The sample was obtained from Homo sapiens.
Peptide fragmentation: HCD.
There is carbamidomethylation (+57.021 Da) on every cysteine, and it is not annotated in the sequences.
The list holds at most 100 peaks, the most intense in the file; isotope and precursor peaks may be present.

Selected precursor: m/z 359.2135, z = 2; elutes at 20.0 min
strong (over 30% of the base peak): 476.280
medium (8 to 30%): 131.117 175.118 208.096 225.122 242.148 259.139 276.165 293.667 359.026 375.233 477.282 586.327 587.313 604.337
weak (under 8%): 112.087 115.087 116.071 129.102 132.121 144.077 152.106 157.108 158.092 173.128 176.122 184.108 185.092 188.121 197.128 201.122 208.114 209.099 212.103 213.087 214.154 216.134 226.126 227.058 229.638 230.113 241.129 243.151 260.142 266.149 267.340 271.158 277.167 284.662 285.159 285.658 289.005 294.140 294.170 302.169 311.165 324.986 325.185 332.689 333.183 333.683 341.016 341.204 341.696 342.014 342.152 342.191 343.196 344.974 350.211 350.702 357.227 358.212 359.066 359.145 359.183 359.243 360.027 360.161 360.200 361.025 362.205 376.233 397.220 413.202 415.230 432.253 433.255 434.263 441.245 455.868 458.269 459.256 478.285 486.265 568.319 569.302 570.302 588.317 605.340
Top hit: LQTVTR
How sure: very strong
Modifications: none
Molecular formula: C30H56N10O10
Theoretical neutral mass: 716.4181 Da
Explained intensity: 68%
Bond coverage: 5 of 5
Neutral mass: 716.412 Da
Labelled peaks: [(175.118, "y1"), (276.165, "y2"), (375.233, "y3"), (476.280, "y4"), (604.337, "y5"), (242.148, "b2"), (157.108, "y1-H2O"), (158.092, "y1-NH3"), (259.139, "y2-NH3"), (458.269, "y4-H2O"), (459.256, "y4-NH3"), (229.638, "y4-H2O 2+"), (586.327, "y5-H2O"), (587.313, "y5-NH3"), (293.667, "y5-H2O 2+"), (225.122, "b2-NH3"), (325.185, "b3-H2O"), (214.154, "a2"), (350.211, "precursor-H2O 2+"), (350.702, "precursor-NH3 2+"), (173.128, "int. TV-CO"), (201.122, "int. TV"), (212.103, "int. QT-H2O"), (230.113, "int. QT"), (302.169, "int. TVT"), (112.087, "imm. R-NH3"), (176.122, "y1 M+1"), (226.126, "b2-NH3 M+1"), (243.151, "b2 M+1"), (260.142, "y2-NH3 M+1"), (277.167, "y2 M+1"), (294.170, "y5-H2O 2+ M+1"), (376.233, "y3 M+1"), (477.282, "y4 M+1"), (478.285, "y4 M+2"), (588.317, "y5-NH3 M+1"), (605.340, "y5 M+1")]